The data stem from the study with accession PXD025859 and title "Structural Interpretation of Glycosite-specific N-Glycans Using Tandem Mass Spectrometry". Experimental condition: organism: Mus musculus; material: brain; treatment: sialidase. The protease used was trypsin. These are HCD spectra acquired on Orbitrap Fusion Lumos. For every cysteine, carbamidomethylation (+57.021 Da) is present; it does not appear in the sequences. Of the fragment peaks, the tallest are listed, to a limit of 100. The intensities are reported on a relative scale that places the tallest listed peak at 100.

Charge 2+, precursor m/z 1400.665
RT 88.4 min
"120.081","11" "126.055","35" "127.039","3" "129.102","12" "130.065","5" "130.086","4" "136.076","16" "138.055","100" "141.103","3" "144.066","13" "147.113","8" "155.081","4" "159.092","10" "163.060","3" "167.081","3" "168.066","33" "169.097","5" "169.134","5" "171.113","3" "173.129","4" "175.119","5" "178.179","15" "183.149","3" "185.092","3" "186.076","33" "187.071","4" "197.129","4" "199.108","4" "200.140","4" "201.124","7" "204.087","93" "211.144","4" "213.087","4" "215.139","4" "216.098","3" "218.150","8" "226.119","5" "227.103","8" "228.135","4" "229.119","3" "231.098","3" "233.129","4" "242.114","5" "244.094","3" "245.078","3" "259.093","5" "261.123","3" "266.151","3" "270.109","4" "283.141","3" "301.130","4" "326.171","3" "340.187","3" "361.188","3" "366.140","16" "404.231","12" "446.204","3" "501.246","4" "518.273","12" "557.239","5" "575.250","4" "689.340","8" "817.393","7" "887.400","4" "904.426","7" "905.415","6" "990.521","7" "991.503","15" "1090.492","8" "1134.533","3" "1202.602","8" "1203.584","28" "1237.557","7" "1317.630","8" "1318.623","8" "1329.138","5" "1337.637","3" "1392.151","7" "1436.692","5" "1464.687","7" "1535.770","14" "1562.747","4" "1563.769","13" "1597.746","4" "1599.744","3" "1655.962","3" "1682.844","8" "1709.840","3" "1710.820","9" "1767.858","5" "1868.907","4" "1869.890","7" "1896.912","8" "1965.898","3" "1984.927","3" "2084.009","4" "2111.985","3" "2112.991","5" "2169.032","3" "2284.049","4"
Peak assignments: [(147.113, "y1 +K"), (218.150, "y2 +A"), (404.231, "y3 +W"), (518.273, "y4 +N"), (689.340, "y6 +GN"), (817.393, "y8 +GA"), (904.426, "y9 +S"), (1090.492, "y11 +GQ[Deamidated]"), (1237.557, "y12 +F"), (1597.746, "y15 +NFV"), (905.415, "y17^2 +PD"), (2112.991, "y19 +FR"), (242.114, "b3 +SGP"), (446.204, "b5 +FG"), (575.250, "b6 +Q[Deamidated]"), (991.503, "b9 +IFR"), (1203.584, "b11 +PD"), (1317.630, "b12 +N"), (1464.687, "b13 +F"), (1563.769, "b14 +V"), (1710.820, "b15 +F"), (1767.858, "b16 +G"), (1896.912, "b17 +Q[Deamidated]"), (2111.985, "b20 +SGA"), (2169.032, "b21 +G"), (129.102, "y1-H2O"), (130.086, "y1-NH3"), (200.140, "y2-H2O"), (201.124, "y2-NH3"), (501.246, "y4-NH3"), (887.400, "y9-NH3"), (1318.623, "y13-H2O"), (557.239, "b6-H2O"), (1436.692, "a13"), (1535.770, "a14"), (1682.844, "a15"), (1868.907, "a17"), (1392.151, "precursor-NH3^2"), (216.098, "int(SGA)"), (361.188, "int(NFV)"), (120.081, "imm F"), (159.092, "imm W")]
Peptide call: SGPFGQ[Deamidated]IFRPDNFVFGQ[Deamidated]SGAGNNWAK [0.99]
Explained intensity: 36%